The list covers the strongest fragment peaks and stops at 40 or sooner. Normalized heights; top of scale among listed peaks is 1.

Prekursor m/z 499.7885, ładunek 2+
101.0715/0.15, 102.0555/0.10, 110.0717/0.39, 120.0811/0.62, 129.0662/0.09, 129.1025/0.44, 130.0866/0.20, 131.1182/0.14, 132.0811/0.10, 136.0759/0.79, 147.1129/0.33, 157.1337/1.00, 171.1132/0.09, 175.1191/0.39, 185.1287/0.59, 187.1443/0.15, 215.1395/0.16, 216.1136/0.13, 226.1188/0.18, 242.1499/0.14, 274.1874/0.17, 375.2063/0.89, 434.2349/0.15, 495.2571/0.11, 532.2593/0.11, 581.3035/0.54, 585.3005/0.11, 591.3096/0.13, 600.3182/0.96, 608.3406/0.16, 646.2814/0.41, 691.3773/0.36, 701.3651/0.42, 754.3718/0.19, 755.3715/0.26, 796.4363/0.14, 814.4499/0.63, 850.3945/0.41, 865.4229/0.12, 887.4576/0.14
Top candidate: ALLTPQPMK - very high
Mods: none | Elemental formula: C45H79N11O12S | Calculated monoisotopic mass: 997.5630 Da | Intensity explained: 50% | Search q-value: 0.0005 | Species: Trypanosoma brucei | Neutral mass: 997.562 Da | Order not shown by the fragments: A1-L2, P5-Q6, P7-M8
Fragment annotation: 101.0715 -> immonium Q | 129.1025 -> y1-H2O | 130.0866 -> y1-NH3 | 147.1129 -> y1 | 157.1337 -> a2 | 185.1287 -> b2 | 187.1443 -> int(LT-CO) | 215.1395 -> int(LT) | 226.1188 -> int(PQ) | 375.2063 -> y3 | 600.3182 -> y5 | 701.3651 -> y6 | 796.4363 -> y7-H2O | 814.4499 -> y7

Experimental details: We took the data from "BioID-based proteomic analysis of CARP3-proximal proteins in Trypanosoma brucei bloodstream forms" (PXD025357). Organism: Trypanosoma brucei. Sample conditions: material: cells; time: bloodstream form. The peptides result from digestion with trypsin. The instrument used was Q Exactive. Multiply charged fragments may be listed at their singly charged m/z, since the data were charge-deconvoluted.